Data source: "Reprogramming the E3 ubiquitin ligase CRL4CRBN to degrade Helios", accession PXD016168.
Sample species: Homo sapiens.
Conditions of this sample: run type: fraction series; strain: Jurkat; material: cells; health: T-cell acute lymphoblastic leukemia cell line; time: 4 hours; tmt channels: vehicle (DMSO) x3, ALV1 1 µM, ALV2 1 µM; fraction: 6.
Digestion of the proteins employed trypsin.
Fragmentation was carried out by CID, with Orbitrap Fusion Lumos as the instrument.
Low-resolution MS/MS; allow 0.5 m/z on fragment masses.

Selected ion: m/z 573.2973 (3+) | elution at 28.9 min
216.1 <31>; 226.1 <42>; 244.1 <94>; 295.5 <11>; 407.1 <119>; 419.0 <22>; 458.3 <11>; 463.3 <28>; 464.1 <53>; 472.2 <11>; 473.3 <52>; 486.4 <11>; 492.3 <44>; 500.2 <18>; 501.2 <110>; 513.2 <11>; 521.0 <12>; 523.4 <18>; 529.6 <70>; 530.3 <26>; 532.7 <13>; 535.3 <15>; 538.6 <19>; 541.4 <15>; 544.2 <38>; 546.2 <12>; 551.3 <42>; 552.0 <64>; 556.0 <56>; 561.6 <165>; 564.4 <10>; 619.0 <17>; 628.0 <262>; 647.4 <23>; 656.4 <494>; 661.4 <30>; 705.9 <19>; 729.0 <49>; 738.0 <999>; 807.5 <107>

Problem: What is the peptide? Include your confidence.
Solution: NEYGPVLHM[+15.9949]PTSK[+229.1629] [0.99]

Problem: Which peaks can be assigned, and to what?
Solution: a2 216.1, b2-H2O 226.1, b2 244.1, b3 407.1, y2 463.3, b4 464.1, y6++ 473.3, b5-NH3 544.2, y9++ 628.0, y10-H2O++ 647.4, y10++ 656.4, y4 661.4, y11-H2O++ 729.0, y11++ 738.0

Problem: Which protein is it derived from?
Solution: Pleiotropic regulator 1 (PLRG1, O43660), residues 50 to 62.

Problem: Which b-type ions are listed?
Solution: b2, b3 and b4.

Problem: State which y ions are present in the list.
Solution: y2, y4, y6, y9, y10 and y11.